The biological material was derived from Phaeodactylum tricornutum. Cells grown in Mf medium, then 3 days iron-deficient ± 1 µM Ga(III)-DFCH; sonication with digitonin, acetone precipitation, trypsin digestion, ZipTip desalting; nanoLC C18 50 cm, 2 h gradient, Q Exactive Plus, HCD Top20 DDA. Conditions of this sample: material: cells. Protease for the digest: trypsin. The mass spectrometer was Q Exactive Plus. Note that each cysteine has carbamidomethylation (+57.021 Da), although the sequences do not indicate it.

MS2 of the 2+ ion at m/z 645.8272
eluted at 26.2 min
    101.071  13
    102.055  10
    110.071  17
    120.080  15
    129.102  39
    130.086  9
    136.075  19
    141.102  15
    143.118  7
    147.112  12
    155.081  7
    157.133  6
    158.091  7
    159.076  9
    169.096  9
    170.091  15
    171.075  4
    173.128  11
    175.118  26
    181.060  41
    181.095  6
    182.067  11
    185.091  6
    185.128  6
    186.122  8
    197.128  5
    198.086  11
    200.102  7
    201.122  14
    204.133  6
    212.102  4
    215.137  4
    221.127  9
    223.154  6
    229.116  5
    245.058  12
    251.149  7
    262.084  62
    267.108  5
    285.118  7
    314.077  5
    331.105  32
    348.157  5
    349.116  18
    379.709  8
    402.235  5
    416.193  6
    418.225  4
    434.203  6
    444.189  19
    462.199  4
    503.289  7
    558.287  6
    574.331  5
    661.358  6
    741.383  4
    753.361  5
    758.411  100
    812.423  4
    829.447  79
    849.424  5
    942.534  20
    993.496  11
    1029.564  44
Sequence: NM[Oxidation]SIAPSAGAISR - 0.99
Mods: oxidation on M2
Molecular formula: C52H91N17O19S
Theoretical neutral mass: 1289.6398 Da
Precursor mass error: +0.0 ppm
Explained intensity: 63%
Bonds covered: 8 of 12
From protein: EF-hand domain-containing protein (PHATRDRAFT_55097, B7GBS5)
Protein positions: 361-373
Matched peaks: internal AP-CO (141.102), internal IA-CO (157.133), y1-NH3 (158.091), internal SA (159.076), internal AP (169.096), internal SI-CO (173.128), y1 (175.118), internal PS (185.091), internal IA (185.128), b2-CH4SO (198.086), internal AGA (200.102), internal SI (201.122), b2-NH3 (245.058), b2 (262.084), b3-CH4SO (285.118), b3-H2O (331.105), internal M[Oxidation]SI (348.157), b3 (349.116), y8++ (379.709), a4 (434.203), b4-H2O (444.189), b4 (462.199), y5 (503.289), y6 (574.331), y7 (661.358), y8-NH3 (741.383), y8 (758.411), y9-NH3 (812.423), y9 (829.447), y10 (942.534), y11 (1029.564)